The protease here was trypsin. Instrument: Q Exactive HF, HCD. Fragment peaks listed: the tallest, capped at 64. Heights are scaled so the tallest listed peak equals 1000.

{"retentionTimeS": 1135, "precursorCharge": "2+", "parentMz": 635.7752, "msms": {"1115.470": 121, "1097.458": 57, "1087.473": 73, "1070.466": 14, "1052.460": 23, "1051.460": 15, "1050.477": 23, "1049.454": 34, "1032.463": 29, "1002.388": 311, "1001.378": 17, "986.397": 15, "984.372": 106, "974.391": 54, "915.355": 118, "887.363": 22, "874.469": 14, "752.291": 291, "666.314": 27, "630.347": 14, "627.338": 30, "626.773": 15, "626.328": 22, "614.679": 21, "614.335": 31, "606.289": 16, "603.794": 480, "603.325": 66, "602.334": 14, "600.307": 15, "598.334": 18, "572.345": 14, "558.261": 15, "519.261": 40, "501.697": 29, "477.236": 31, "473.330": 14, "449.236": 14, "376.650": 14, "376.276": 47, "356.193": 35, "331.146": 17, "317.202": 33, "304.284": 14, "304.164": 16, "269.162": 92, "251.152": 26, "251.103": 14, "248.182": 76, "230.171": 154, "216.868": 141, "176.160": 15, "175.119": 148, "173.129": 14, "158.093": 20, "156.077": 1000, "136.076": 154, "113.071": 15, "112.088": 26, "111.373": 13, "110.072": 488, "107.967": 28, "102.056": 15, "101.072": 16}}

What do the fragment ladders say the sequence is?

For the precursor at m/z 635.7752 in charge state 2+, the neutral mass is 1269.536 Da.

y ladder, read from the C-terminal end, beginning with water plus a proton (19.018):
y1 156.077: +137.059 = H
y2 269.162: +113.085 = L/I
y3 356.193: +87.031 = S
y4 519.261: +163.068 = Y
Delta (MH+ - last y): 751.28 = an unresolved gap

Reading the b ions from the N-terminus, with a proton (1.007) as the start:
b1 317.202: +316.195 = S with the terminal +229.16
b2 477.236: +160.034 = C(+57.02)
b4 752.291: +275.055 = a gap that could be C(+57.02) + D
b5 915.355: +163.064 = Y
b6 1002.388: +87.033 = S
b7 1115.470: +113.082 = L/I
Subtract the last b ion from the whole peptide (MH+, less water): 137.06 = H

So far the sequence reads (tmt)-SC(cam)[275.055 Da]YSLH, with masses in place of the unread parts. Mass does not tell L from I, so L stands for either.

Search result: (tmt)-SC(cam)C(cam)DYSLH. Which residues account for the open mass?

C(cam)D weighs 275.058, for the gap of 275.055.
The peptide's calculated mass is 1269.532 Da.

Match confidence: 99%
Fragment assignments:
156.077 → y1
269.162 → y2
356.193 → y3
519.261 → y4
317.202 → b1
477.236 → b2
752.291 → b4
915.355 → b5
1002.388 → b6
1115.470 → b7
251.152 → y2-H2O
984.372 → b6-H2O
1097.458 → b7-H2O
449.236 → a2
887.363 → a5
974.391 → a6
1087.473 → a7
626.773 → prec-H2O²⁺
251.103 → int(YS)
110.072 → imm H
136.076 → imm Y
230.171 → whole tag